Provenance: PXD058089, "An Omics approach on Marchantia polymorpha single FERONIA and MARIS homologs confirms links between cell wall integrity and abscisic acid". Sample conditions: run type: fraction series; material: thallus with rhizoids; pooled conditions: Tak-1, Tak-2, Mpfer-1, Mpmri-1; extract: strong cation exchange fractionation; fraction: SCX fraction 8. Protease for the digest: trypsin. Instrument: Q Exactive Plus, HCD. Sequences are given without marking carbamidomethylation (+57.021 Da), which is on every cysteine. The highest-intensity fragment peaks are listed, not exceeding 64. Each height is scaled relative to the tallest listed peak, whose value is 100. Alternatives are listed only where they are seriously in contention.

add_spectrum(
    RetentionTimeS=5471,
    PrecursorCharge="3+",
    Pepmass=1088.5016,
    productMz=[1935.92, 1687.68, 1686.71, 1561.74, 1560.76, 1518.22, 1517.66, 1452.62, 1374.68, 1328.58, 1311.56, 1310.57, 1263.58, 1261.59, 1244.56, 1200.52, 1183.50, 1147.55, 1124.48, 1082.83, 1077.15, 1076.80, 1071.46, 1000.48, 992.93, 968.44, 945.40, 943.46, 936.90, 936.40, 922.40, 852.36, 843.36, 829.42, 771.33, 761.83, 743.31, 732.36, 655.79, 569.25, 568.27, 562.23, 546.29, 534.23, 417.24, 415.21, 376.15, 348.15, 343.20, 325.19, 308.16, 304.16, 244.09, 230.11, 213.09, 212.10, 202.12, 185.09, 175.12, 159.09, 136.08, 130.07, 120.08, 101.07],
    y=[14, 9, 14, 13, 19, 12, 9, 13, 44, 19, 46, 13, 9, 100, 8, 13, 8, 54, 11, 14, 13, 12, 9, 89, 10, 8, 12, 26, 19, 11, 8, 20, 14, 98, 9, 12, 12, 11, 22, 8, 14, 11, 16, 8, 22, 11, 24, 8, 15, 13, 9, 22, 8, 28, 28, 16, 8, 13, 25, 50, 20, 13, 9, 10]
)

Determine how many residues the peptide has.
Number of residues: 26.

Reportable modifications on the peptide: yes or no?
No modification to report.

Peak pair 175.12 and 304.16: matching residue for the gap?
The observed gap, 129.04, agrees with the residue mass of glutamate (E), 129.04.

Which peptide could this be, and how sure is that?
QTLQDGYQHEQPDYWLNFGNPWEIER - near certain

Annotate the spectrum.
175.12 y1
304.16 y2
417.24 y3
546.29 y4
732.36 y5
829.42 y6
415.21 y6++
943.46 y7
1000.48 y8
1147.55 y9
1261.59 y10
1374.68 y11
1560.76 y12
1935.92 y15
968.44 y15++
230.11 b2
343.20 b3
1200.52 b10
1328.58 b11
852.36 b14++
945.40 b15++
1244.56 y10-NH3
1452.62 y23-NH3++
212.10 b2-H2O
213.09 b2-NH3
325.19 b3-H2O
568.27 b5-H2O
569.25 b5-NH3
1183.50 b10-NH3
1310.57 b11-H2O
1311.56 b11-NH3
655.79 b11-H2O++
761.83 b13-H2O++
1686.71 b14-NH3
843.36 b14-H2O++
936.40 b15-H2O++
936.90 b15-NH3++
992.93 b16-H2O++
101.07 a1
202.12 a2
1082.83 precursor-NH3+++
244.09 internal-QD
376.15 internal-PDY
562.23 internal-PDYW
120.08 immonium F
136.08 immonium Y
159.09 immonium W

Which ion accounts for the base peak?
It is y10 at m/z 1261.59: the last 10 residues (NFGNPWEIER), charge 1+.

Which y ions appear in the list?
y1, y2, y3, y4, y5, y6, y7, y8, y9, y10, y11, y12 and y15.

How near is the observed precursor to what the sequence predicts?
Using the theoretical m/z of 1088.4988, one obtains an error of +2.6 ppm.